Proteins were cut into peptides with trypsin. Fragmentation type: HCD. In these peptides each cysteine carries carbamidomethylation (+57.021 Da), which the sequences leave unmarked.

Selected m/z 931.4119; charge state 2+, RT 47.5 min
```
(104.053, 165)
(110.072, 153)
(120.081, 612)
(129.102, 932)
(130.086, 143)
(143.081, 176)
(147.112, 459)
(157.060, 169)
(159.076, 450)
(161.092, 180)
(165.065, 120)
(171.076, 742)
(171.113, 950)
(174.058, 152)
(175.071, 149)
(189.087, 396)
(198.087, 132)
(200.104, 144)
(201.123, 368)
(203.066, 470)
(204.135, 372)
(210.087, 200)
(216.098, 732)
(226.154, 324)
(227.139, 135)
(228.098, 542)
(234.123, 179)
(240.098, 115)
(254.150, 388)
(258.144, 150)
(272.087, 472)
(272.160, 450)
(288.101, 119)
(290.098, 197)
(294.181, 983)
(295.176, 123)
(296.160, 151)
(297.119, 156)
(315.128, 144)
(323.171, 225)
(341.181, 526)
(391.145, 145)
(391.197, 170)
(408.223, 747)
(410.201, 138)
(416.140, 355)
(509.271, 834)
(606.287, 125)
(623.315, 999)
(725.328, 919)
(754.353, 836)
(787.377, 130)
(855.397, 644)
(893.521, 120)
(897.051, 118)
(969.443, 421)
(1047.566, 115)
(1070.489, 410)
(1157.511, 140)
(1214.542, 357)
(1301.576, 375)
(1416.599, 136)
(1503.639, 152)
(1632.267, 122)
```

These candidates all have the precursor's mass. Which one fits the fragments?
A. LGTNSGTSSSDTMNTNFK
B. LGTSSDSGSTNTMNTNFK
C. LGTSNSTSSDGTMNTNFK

Pick B, LGTSSDSGSTNTMNTNFK.

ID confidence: 99%
Marked peaks: y5 (623.315); y2 (294.181); b2 (171.113); y1-H2O (129.102); y6 (754.353); y4 (509.271); y3 (408.223); TS-H2O internal (171.076); TN internal (216.098); y7 (855.397); immonium F (120.081); b4-H2O (341.181); SSD-H2O internal (272.087); SD internal (203.066); y1 (147.112); GT internal (159.076); b3 (272.160); y8 (969.443); y9 (1070.489); TS internal (189.087); b3-H2O (254.150); y12 (1301.576); y11 (1214.542); SSD internal (290.098); TS-CO internal (161.092); y3-NH3 (391.197); SS-H2O internal (157.060); immonium M (104.053); y14 (1503.639); SS internal (175.071); TSSD internal (391.145); y1-NH3 (130.086); y10 (1157.511); y13 (1416.599); TN-H2O internal (198.087); y5-NH3 (606.287)